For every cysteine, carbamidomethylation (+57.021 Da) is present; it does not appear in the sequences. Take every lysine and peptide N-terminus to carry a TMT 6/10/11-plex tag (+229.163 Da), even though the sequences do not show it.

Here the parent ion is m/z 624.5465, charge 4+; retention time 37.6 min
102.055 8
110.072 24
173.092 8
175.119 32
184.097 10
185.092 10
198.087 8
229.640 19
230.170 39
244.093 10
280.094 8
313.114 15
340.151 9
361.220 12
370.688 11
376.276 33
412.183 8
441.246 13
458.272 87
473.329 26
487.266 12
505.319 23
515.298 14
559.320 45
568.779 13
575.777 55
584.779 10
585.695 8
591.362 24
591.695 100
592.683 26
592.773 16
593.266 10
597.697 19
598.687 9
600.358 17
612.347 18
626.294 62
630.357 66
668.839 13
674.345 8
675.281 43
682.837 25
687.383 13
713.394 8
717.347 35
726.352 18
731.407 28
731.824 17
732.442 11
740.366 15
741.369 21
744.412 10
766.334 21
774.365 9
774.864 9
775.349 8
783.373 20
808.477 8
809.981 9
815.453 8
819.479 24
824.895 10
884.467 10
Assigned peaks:
* 102.055 = immonium E
* 110.072 = immonium H
* 173.092 = int TA
* 175.119 = y1
* 185.092 = int PS
* 229.640 = y4^2
* 230.170 = cleaved tag
* 361.220 = y3
* 441.246 = y4-17
* 458.272 = y4
* 487.266 = b3
* 559.320 = y5
* 568.779 = b9-98^2
* 600.358 = b4
* 612.347 = y6-18
* 626.294 = b10-98^2
* 630.357 = y6
* 675.281 = b10^2
* 682.837 = b11-98^2
* 687.383 = b5
* 713.394 = y7-18
* 726.352 = b12-98^2
* 731.407 = y7
* 731.824 = b11^2
* 766.334 = b12-18^2
* 775.349 = b12^2
* 783.373 = b13-98^2
* 815.453 = b6
* 884.467 = b7-98
Suggested sequence: EAGLSQS[+79.9663]HDDLSNTTATPSVR [90%] / EAGLS[+79.9663]QSHDDLSNTTATPSVR [5%]
Positional isomers that this scan does not fully resolve.
Modifications: phosphorylation on S7; Share of listed intensity explained: 53%; Bonds covered: 13 of 20; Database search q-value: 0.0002

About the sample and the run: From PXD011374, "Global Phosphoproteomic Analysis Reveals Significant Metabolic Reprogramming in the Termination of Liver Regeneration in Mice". The sample material stems from Mus musculus. Liver lysed in 8 M urea, reduced, alkylated and trypsin-digested. Peptides TMT-labelled and pooled, fractionated by high-pH reverse-phase HPLC into 12 fractions, IMAC phosphopeptide enrichment, then LC-MS/MS on a Q Exactive Plus. The sample: material: liver; extract: phosphopeptides (IMAC enrichment). Digest: trypsin. Instrument used: Q Exactive Plus. Fragmentation used: HCD.